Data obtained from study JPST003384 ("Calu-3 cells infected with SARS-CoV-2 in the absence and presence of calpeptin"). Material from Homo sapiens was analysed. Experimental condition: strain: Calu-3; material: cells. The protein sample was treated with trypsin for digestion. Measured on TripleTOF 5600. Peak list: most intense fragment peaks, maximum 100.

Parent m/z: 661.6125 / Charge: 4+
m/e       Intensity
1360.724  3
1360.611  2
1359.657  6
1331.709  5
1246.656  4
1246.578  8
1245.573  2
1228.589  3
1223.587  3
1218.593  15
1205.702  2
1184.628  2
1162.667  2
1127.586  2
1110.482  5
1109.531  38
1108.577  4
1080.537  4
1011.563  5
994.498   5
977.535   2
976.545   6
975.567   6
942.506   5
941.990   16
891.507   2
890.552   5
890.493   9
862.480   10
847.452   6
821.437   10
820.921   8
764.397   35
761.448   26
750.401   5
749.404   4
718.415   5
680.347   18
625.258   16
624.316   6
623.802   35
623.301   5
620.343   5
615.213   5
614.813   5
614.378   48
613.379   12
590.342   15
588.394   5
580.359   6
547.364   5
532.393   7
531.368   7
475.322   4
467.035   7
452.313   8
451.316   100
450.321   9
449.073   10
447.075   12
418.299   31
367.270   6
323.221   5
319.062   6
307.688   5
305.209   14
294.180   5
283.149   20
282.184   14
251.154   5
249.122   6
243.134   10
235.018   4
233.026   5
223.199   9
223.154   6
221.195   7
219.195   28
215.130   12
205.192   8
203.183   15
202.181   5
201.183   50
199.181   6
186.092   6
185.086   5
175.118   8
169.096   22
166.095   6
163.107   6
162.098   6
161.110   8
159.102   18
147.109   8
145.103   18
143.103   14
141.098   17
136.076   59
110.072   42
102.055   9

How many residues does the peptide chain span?
Residues: 17.

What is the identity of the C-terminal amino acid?
Lysine, written K.

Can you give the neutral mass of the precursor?
2642.421 Da, calculated as (m/z − 1.00728) × 4.

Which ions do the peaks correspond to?
  451.316 y1
  614.378 y2
  761.448 y3
  890.493 y4
  418.299 b1
  475.322 b2
  590.342 b3
  718.415 b4
  847.452 b5
  994.498 b6
  1109.531 b7
  1246.578 b8
  623.802 b8^2
  680.347 b9^2
  764.397 b11^2
  820.921 b12^2
  941.990 b14^2
  1228.589 b8-H2O
  169.096 internal-PA
  243.134 internal-LE
  102.055 imm(E)
  110.072 imm(H)
  136.076 imm(Y)
  305.209 intact tag

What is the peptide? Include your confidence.
(+304.21)-IGDQEFDHLPALLEFYK(+304.21) 0.99

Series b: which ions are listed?
b1, b2, b3, b4, b5, b6, b7, b8, b9, b11, b12 and b14.